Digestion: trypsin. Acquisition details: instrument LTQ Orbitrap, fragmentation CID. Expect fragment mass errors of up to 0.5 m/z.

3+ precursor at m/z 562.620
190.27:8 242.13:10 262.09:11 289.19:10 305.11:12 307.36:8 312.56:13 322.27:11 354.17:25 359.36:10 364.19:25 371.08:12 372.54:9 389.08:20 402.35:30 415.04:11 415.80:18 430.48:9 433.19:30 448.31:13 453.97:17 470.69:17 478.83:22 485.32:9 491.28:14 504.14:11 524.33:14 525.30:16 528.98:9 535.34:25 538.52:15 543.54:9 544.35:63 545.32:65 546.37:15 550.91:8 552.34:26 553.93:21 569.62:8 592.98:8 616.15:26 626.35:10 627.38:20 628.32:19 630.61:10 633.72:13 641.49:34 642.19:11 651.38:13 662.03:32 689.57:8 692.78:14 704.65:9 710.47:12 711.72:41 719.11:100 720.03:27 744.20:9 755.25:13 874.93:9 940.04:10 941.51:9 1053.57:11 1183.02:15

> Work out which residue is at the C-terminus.
Residue: arginine (R).

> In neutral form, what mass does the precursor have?
First m/z − 1.00728, then × 3: 1684.838 Da.

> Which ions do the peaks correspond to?
y3 +EER	433.19
y9^2	569.62
y11^2 +PS	662.03
y12^2 +D	719.11
b3 +TFD	364.19
b7^2	389.08
b8^2 +Y	470.69
b9 +L	1053.57
b11^2 +SL	627.38

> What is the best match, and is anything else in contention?
TFDPSKTYLSLEER
Est. probability: 99%

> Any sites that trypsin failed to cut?
1 in total, after K6.

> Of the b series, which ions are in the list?
b3, b7, b8, b9 and b11.

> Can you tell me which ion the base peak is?
The m/z 719.11 peak is y12^2, meaning the last 12 residues (DPSKTYLSLEER), charge 2+.